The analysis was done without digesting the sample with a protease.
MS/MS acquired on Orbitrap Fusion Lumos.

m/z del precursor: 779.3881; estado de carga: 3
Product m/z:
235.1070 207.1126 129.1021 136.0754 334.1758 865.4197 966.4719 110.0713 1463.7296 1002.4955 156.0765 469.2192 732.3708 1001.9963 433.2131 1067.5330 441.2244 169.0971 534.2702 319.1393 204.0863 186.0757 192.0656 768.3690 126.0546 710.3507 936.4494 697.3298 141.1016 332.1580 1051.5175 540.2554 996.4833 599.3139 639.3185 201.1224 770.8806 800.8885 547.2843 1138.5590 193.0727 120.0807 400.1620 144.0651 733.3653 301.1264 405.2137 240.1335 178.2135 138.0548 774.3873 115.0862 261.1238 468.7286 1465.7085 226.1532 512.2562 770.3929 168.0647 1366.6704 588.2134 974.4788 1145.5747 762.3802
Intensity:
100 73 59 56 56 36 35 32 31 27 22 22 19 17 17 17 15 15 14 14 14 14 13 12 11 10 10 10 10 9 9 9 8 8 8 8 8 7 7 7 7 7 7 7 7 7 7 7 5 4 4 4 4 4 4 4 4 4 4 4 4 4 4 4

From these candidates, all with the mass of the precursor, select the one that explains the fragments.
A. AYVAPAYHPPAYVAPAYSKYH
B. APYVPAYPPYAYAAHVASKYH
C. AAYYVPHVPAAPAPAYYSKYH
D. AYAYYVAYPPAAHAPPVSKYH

Select A (AYVAPAYHPPAYVAPAYSKYH). b and y ions with a match: 21 for A, 7 for B, 4 for C and 5 for D.

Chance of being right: 0.99
What each peak is: 235.1070 (b(2)), 207.1126 (a(2)), 136.0754 (immonium Y), 334.1758 (b(3)), 865.4197 (y(7)), 966.4719 (y(17)²⁺), 110.0713 (immonium H), 1463.7296 (y(13)), 1002.4955 (y(18)²⁺ 13C), 156.0765 (y(1)), 469.2192 (PAYH internal), 732.3708 (y(13)²⁺), 1001.9963 (y(18)²⁺), 433.2131 (y(7)²⁺), 1067.5330 (b(10)), 169.0971 (AP internal), 534.2702 (y(4)), 319.1393 (y(2)), 768.3690 (y(6)), 710.3507 (PAYSKY internal), 936.4494 (y(8)), 697.3298 (y(5)), 141.1016 (AP-CO internal), 332.1580 (PAY internal), 1051.5175 (y(19)²⁺), 599.3139 (PPAYVA internal), 800.8885 (y(14)²⁺), 547.2843 (PAYSK internal), 1138.5590 (b(11)), 301.1264 (y(2)-H2O), 405.2137 (b(4)), 240.1335 (APA internal), 468.7286 (y(8)²⁺), 1366.6704 (y(12))